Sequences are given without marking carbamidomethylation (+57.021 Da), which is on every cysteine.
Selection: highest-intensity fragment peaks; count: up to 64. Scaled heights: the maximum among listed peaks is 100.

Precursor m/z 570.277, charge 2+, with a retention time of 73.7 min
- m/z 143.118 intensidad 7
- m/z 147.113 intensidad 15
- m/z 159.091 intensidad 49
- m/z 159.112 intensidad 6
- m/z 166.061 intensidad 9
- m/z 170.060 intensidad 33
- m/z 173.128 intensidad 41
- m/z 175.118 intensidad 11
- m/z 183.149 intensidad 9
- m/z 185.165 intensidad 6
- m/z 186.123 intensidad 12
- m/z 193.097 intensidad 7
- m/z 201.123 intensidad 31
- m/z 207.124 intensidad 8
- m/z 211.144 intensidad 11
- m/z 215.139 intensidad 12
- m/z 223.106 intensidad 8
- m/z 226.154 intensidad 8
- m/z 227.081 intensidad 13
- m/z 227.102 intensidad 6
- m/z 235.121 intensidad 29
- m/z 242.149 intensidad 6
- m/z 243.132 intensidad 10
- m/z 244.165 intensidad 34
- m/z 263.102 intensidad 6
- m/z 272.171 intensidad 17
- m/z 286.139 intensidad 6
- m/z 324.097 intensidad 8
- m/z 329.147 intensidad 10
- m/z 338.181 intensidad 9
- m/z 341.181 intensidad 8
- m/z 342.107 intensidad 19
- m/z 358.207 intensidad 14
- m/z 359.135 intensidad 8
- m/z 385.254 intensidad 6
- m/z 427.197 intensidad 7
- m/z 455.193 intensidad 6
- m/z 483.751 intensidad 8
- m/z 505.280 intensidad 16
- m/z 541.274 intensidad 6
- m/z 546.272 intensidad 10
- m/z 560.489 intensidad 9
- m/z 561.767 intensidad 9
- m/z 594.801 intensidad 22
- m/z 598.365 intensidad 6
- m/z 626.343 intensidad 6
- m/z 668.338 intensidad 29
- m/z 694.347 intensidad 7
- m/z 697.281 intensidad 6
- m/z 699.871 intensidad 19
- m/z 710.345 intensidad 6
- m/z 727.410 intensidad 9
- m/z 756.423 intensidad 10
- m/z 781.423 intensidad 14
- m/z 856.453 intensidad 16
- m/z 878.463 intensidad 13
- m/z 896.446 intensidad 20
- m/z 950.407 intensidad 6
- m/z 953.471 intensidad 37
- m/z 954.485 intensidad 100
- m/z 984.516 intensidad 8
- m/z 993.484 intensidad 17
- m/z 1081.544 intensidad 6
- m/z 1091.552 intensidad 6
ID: WGDIYFNPK - confident
Modifications: none
Calculated mass: 1138.5447 Da
Bonds covered: 8 of 8
Species: Homo sapiens
Peak annotations: 159.091 imm W, 953.471 y8, 244.165 y2, 668.338 y5, 896.446 y7, 505.280 y4, 147.113 y1, 781.423 y6, 358.207 y3, 561.767 precursor-NH3^2, 359.135 b3, 341.181 y3-NH3, 226.154 y2-H2O, 286.139 internal GDI

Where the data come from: This one is from Homo sapiens. Experimental condition: strain: NB4; material: cells; medium: RPMI-1640; method: label-free nanoLC-MS/MS, Q Exactive, Top10 HCD. Ions fragmented via HCD.